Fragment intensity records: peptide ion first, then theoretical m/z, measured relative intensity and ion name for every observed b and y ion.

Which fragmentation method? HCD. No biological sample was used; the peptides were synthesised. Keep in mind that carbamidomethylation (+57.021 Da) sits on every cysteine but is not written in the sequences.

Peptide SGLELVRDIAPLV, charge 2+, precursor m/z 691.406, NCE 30
118.086 20 y1
231.170 80 y2
258.145 40 b3
328.223 579 y3
387.187 50 b4
399.260 80 y4
435.738 30 b8^2+
492.280 30 b9^2+
500.271 30 b5
527.798 60 b10^2+
562.837 10 y10^2+
576.325 90 b11^2+
755.441 20 b7
783.472 60 y7
870.468 90 b8
882.541 80 y8
983.552 180 b9
995.625 60 y9
1054.589 999 b10
1124.667 50 y10
1264.726 50 b12

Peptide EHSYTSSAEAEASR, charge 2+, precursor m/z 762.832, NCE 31
175.119 50 y1
262.151 40 y2
267.109 989 b2
333.188 110 y3
354.141 310 b3
462.231 50 y4
517.204 70 b4
533.268 130 y5
618.252 40 b5
662.310 110 y6
698.310 240 y13^2+
705.284 20 b6
733.348 130 y7
820.380 240 y8
863.353 10 b8
907.412 500 y9
992.396 20 b9
1008.459 619 y10
1171.523 480 y11
1258.555 999 y12

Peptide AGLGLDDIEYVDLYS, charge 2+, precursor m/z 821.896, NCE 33
106.050 40 y1
242.150 70 b3
269.113 999 y2
299.171 140 b4
382.197 20 y3
412.255 100 b5
527.282 150 b6
642.309 290 b7
755.393 260 b8
884.436 460 b9
1047.499 370 b10
1146.568 130 b11
1261.595 500 b12
1374.679 30 b13